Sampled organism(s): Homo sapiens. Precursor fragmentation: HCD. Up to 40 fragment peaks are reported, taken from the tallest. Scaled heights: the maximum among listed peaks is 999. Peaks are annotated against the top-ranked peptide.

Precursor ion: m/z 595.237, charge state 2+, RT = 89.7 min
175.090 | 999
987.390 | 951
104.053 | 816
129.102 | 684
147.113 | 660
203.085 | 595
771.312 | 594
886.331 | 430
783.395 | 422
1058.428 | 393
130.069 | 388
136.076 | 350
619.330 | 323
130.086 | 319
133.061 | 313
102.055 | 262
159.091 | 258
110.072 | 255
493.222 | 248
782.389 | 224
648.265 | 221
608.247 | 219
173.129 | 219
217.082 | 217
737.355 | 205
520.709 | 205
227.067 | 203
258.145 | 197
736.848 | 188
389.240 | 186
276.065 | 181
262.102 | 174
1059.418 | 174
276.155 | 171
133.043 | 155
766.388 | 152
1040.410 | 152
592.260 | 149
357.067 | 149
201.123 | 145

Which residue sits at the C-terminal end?
Lysine, i.e. K.

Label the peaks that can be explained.
y1 +K = 147.113 | y3 +C(+57.02)W = 493.222 | y4 +D = 608.247 | y5 +Y = 771.312 | y6 +D = 886.331 | y7 +T = 987.390 | y8 +A = 1058.428 | b2 +MA = 203.085 | y1-H2O = 129.102 | y1-NH3 = 130.086 | y8-H2O = 1040.410 | y8-H2O 2+ = 520.709 | a2 = 175.090 | int. TD = 217.082 | int. DC(+57.02) = 276.065 | immonium M = 104.053 | immonium C(cam) = 133.043 | immonium Y = 136.076 | immonium W = 159.091

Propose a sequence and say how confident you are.
* MATDYDC(+57.02)WK (very high, 99%)

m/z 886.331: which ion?
At m/z 886.331: y6, corresponding to the last 6 residues (DYDCWK), charge 1+.